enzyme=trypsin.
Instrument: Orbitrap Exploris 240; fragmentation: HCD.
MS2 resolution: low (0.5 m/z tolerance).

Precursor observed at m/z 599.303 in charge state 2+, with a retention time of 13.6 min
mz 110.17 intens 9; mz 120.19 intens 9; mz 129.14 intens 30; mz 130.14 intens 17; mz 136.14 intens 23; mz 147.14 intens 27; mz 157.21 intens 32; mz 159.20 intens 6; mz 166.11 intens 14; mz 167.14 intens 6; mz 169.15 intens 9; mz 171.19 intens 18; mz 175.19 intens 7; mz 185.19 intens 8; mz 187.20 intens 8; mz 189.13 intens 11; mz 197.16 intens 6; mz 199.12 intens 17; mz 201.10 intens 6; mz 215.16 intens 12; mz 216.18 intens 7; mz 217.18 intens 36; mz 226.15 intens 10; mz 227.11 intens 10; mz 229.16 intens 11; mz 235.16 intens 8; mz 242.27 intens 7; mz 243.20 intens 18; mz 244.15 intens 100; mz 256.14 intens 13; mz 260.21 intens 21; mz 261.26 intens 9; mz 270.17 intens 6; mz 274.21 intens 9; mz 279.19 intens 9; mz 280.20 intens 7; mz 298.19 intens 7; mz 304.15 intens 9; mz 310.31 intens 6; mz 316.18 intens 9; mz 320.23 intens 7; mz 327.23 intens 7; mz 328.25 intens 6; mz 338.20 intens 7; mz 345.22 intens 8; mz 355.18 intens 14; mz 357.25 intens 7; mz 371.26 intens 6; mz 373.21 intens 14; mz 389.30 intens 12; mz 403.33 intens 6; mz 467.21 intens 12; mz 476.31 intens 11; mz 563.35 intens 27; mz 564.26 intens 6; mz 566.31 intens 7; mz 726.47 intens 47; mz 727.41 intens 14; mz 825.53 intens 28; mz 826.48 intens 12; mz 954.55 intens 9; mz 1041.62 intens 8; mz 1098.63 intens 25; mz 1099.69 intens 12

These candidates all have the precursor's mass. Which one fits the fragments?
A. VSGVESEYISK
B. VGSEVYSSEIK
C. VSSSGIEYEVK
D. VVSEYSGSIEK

Which one? B, VGSEVYSSEIK. b and y ions matched in the spectrum: 7 for A, 13 for B, 4 for C and 6 for D.

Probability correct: 0.99
Fragment assignments: 147.14 is y(1) | 260.21 is y(2) | 389.30 is y(3) | 476.31 is y(4) | 563.35 is y(5) | 726.47 is y(6) | 825.53 is y(7) | 954.55 is y(8) | 1041.62 is y(9) | 1098.63 is y(10) | 157.21 is b(2) | 244.15 is b(3) | 373.21 is b(4) | 242.27 is y(2)-H2O | 243.20 is y(2)-NH3 | 371.26 is y(3)-H2O | 226.15 is b(3)-H2O | 355.18 is b(4)-H2O | 129.14 is a(2) | 345.22 is a(4) | 136.14 is imm Y | 564.26 is y(5) 13C | 727.41 is y(6) 13C | 826.48 is y(7) 13C | 1099.69 is y(10) 13C